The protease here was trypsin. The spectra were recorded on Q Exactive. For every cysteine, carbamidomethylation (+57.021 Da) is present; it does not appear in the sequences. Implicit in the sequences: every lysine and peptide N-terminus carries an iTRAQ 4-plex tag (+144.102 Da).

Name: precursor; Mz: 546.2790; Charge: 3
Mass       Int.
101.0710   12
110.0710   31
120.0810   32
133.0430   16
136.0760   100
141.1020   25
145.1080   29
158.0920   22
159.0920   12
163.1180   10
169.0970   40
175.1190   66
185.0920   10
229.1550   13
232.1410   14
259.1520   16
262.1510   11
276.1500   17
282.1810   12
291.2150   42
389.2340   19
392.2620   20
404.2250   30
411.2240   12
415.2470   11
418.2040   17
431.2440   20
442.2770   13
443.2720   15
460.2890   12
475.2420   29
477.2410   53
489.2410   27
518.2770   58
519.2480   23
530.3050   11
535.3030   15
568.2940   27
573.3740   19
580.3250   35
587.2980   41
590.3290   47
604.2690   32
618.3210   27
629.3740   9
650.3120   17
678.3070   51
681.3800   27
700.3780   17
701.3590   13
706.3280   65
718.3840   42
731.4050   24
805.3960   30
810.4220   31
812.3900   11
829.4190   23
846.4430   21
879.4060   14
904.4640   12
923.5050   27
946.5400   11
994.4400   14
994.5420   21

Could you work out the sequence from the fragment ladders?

The precursor appears at m/z 546.2790 with charge 3+; its neutral mass is 1635.815 Da.

y series (read from the C-terminus; start 19.018, water plus a proton):
y1 175.1190: +156.1012 = R
y2 262.1510: +87.0320 = S
y4 477.2410: +215.0900 = possibly N + T, or Q + S
y5 590.3290: +113.0880 = L/I
y6 718.3840: +128.0550 = Q
y7 846.4430: +128.0590 = Q
From the end of the y ladder to the whole peptide (MH+): 790.38 = a gap of unknown composition

b ladder, starting at 1.007 for a proton, read from the N-terminus:
b1 276.1500: +275.1427 = M with the terminal +144.10
b2 389.2340: +113.0840 = L/I
b3 518.2770: +129.0430 = E
b4 678.3070: +160.0300 = C(+57.02)

Given the precursor mass, the b ion at 678.3070 and the y ion at 846.4430 break bonds that are 113.08 apart: L/I

The steps fix MLECLQQL<gap 215.0900>SR, where a mass stands for residues that they leave open. I and L are not distinguished.

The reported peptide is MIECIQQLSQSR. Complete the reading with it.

- SQ: calculated 215.091, observed 215.0900
Whole peptide: calculated 1635.819 Da, measured 1635.815.

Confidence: 0.99
Fragment assignments: [(101.0710, "imm. Q"), (133.0430, "imm. C(cam)"), (145.1080, "tag ion"), (158.0920, "y1-NH3"), (175.1190, "y1"), (262.1510, "y2"), (276.1500, "b1"), (389.2340, "b2"), (477.2410, "y4"), (518.2770, "b3"), (590.3290, "y5"), (650.3120, "a4"), (678.3070, "b4"), (700.3780, "y6-H2O"), (701.3590, "y6-NH3"), (718.3840, "y6"), (829.4190, "y7-NH3"), (846.4430, "y7")]